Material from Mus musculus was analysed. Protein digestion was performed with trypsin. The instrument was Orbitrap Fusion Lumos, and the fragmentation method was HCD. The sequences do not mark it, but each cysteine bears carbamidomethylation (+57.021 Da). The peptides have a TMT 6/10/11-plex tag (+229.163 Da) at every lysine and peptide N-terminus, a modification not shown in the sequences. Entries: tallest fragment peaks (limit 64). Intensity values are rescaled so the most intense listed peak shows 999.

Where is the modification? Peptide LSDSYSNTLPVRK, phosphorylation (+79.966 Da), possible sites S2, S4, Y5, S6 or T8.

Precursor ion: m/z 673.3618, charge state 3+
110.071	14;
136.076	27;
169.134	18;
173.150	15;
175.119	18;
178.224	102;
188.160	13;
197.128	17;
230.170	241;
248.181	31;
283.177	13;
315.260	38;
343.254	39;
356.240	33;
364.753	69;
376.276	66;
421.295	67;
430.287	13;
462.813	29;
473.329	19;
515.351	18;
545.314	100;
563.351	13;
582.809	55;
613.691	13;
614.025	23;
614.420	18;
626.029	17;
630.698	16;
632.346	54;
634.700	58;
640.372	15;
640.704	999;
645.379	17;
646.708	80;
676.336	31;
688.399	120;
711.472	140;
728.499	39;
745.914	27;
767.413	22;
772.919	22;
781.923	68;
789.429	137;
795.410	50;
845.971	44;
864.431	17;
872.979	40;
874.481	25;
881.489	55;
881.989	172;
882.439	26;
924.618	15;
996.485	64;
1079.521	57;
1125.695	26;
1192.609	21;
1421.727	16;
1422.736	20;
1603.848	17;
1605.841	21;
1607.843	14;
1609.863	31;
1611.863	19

Answer: T8 (LSDSYSNT[Phospho]LPVRK). What is seen for b6 at 882.439 and b7 at 996.485 fits T8 and does not fit S6. Supporting ion data: b5 at 795.410, b6 at 882.439 and b7 at 996.485. Fit: T8, not Y5. Compatible with b4 at 632.346, b5 at 795.410 and b7 at 996.485: T8. Not compatible: S4.

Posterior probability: 99%
Peak identities: p-H3PO4+++ at 640.704, tag ion at 230.170, y4-NH3 at 711.472, y12-H3PO4++ at 789.429, y10-H3PO4++ at 688.399, b3 at 545.314, y4++ at 364.753, y5++ at 421.295, y1 at 376.276, b7 at 996.485, b8-H3PO4 at 1079.521, b4 at 632.346, b5 at 795.410, b1 at 343.254, y4 at 728.499, a1 at 315.260, y4-NH3++ at 356.240, y6-H3PO4++ at 462.813, y11-H3PO4++ at 745.914, immonium Y at 136.076, b6 at 882.439, y8-H3PO4 at 1125.695, b12-H3PO4++ at 772.919, a5 at 767.413, b9-H3PO4 at 1192.609, y2-NH3 at 515.351, int(PV-CO) at 169.134, y3-NH3 at 614.420, int(PV) at 197.128, b6-H2O at 864.431, y6-H3PO4 at 924.618, b2 at 430.287, y8-H3PO4++ at 563.351